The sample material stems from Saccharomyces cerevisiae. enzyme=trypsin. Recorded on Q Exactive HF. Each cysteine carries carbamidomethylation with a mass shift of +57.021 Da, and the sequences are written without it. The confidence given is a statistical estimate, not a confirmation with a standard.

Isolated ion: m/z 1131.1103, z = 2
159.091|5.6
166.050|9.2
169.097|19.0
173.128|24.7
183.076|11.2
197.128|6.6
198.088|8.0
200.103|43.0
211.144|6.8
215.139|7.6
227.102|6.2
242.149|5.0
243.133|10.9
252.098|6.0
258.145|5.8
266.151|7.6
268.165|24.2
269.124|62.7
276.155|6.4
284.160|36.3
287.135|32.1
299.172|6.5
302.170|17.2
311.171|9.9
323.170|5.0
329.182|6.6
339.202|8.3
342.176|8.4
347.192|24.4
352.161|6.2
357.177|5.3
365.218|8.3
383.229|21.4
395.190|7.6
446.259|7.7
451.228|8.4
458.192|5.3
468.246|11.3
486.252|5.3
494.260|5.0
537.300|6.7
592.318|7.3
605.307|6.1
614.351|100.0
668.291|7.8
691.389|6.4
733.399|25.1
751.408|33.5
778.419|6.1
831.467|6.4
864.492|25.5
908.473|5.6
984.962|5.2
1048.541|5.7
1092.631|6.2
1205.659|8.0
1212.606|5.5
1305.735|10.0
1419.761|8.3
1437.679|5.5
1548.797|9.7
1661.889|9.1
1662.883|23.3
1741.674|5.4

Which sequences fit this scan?
AQSITVLEDVNNILHPAVAEK (secure, 99%)

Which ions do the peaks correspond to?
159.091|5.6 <?>
166.050|9.2 <?>
169.097|19.0 <PA internal>
173.128|24.7 <?>
183.076|11.2 <b(2)-NH3>
197.128|6.6 <IT-H2O internal>
198.088|8.0 <?>
200.103|43.0 <b(2)>
211.144|6.8 <?>
215.139|7.6 <IT internal>
227.102|6.2 <?>
242.149|5.0 <AVA internal>
243.133|10.9 <LE internal>
252.098|6.0 <?>
258.145|5.8 <y(2)-H2O>
266.151|7.6 <?>
268.165|24.2 <PAV internal>
269.124|62.7 <b(3)-H2O>
276.155|6.4 <y(2)>
284.160|36.3 <SIT-H2O internal>
287.135|32.1 <b(3)>
299.172|6.5 <?>
302.170|17.2 <SIT internal>
311.171|9.9 <?>
323.170|5.0 <?>
329.182|6.6 <y(3)-H2O>
339.202|8.3 <PAVA internal>
342.176|8.4 <NNI internal>
347.192|24.4 <y(3)>
352.161|6.2 <?>
357.177|5.3 <?>
365.218|8.3 <?>
383.229|21.4 <?>
395.190|7.6 <?>
446.259|7.7 <y(4)>
451.228|8.4 <?>
458.192|5.3 <?>
468.246|11.3 <PAVAE internal>
486.252|5.3 <?>
494.260|5.0 <?>
537.300|6.7 <?>
592.318|7.3 <?>
605.307|6.1 <?>
614.351|100.0 <y(6)>
668.291|7.8 <?>
691.389|6.4 <?>
733.399|25.1 <y(7)-H2O>
751.408|33.5 <y(7)>
778.419|6.1 <?>
831.467|6.4 <?>
864.492|25.5 <y(8)>
908.473|5.6 <b(17)^2>
984.962|5.2 <?>
1048.541|5.7 <?>
1092.631|6.2 <?>
1205.659|8.0 <y(11)>
1212.606|5.5 <?>
1305.735|10.0 <?>
1419.761|8.3 <y(13)>
1437.679|5.5 <?>
1548.797|9.7 <y(14)>
1661.889|9.1 <y(15)>
1662.883|23.3 <?>
1741.674|5.4 <?>

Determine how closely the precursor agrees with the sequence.
That is an error of -0.1 ppm, since the calculated m/z is 1131.1104.

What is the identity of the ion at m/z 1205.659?
m/z 1205.659 is assigned as y(11), that is, the last 11 residues (NNILHPAVAEK), charge 1+.